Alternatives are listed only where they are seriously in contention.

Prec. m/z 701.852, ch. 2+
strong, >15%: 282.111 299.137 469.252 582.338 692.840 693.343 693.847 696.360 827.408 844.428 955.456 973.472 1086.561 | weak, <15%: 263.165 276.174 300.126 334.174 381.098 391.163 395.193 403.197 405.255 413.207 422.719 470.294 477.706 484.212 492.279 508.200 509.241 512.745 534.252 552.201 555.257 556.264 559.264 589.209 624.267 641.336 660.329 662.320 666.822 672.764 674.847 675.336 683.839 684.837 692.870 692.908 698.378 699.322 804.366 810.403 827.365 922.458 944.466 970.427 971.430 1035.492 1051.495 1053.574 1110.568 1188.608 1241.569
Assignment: QSTLEFDLHGQK
Confidence: 90%
Alternative assignments: none found
Calculated monoisotopic mass: 1401.6888 Da; Intensity explained: 52%; Cleavages seen: 5 of 11; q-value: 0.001; Observed mass: 1401.689 Da; Order taken from the database: Q1-T3, F6-D7, H9-K12
Peak annotations:
469.252,y_4
582.338,y_5
844.428,y_7
422.719,y_7 2+
973.472,y_8
1086.561,y_9
559.264,b_5
827.408,y_7-NH3
955.456,y_8-H2O
299.137,b_3-H2O
413.207,b_4-NH3
556.264,b_10-NH3 2+
692.840,precursor-H2O 2+
693.343,precursor-NH3 2+
693.847,precursor-NH3 2+ isotope

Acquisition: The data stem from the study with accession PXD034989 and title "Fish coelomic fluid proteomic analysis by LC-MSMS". Proteins were digested with trypsin. The mass spectrometer used for acquisition was timsTOF Pro.